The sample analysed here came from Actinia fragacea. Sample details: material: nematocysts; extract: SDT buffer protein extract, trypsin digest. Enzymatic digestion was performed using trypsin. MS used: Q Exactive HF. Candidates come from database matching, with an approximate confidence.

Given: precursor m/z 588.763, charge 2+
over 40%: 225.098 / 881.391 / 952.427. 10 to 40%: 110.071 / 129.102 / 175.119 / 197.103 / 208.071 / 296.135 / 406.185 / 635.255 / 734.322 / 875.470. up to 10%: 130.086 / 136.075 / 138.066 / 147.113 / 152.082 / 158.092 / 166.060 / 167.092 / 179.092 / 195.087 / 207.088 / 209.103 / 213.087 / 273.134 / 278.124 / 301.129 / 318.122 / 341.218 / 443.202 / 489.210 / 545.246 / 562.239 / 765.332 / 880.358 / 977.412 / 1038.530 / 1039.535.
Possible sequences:
1. SHAFVNDAC[Carbamidomethyl]R, secure
Modifications: carbamidomethylation on C9
Elemental formula: C48H73N17O16S
Calculated monoisotopic mass: 1175.5142 Da
Share of listed intensity explained: 72%
Backbone bonds with an ion: 7 of 9
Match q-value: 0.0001
Ions assigned:
| m/z | ion |
|---|---|
| 175.119 | y1 |
| 406.185 | y3 |
| 635.255 | y5 |
| 734.322 | y6 |
| 881.391 | y7 |
| 952.427 | y8 |
| 545.246 | y9²⁺ |
| 225.098 | b2 |
| 296.135 | b3 |
| 443.202 | b4 |
| 158.092 | y1-NH3 |
| 318.122 | y2-NH3 |
| 207.088 | b2-H2O |
| 278.124 | b3-H2O |
| 197.103 | a2 |
| 209.103 | int(HA) |
| 110.071 | imm(H) |